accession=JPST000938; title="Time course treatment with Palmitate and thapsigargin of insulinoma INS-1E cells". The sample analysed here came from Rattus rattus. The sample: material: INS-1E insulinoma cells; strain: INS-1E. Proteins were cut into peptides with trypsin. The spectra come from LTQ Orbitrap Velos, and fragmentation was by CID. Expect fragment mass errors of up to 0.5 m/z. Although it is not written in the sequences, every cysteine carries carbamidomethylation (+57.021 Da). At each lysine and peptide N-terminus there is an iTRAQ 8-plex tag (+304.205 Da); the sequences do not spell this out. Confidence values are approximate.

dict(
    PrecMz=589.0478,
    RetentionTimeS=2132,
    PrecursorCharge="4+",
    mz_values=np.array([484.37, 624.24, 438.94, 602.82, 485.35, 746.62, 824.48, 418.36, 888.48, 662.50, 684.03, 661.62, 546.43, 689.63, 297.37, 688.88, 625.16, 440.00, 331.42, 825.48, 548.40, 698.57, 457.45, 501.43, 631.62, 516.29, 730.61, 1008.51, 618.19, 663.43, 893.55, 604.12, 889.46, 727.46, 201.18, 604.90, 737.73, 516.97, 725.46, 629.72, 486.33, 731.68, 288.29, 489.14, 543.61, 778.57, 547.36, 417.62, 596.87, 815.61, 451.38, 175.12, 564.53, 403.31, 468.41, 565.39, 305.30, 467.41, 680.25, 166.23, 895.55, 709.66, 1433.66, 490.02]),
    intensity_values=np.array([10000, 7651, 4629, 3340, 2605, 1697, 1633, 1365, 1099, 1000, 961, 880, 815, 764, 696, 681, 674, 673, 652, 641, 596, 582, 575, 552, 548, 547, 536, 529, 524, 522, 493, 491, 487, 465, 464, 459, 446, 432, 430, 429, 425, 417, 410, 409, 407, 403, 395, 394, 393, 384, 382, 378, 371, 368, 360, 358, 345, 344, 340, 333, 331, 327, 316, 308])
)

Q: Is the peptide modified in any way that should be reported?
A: Yep: oxidation on M2.

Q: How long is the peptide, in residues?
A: It has 14 residues.

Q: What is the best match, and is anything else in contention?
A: IM[Oxidation]CHDDDDKDPVLR [secure, 99%]

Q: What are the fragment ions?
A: 175.12 is y1 | 288.29 is y2 | 418.36 is b1 | 484.37 is y4 | 485.35 is y4 isotope | 516.29 is y6++ | 624.24 is b10+++ | 631.62 is y8++ | 661.62 is b8++ | 688.88 is y9++ | 725.46 is b3 | 746.62 is y10++

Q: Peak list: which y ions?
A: y1, y2, y4, y6, y8, y9 and y10.

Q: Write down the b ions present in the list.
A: b1, b3, b8 and b10.

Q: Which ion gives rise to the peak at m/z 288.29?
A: Peak at m/z 288.29, assigned y2: the last 2 residues (LR), charge 1+.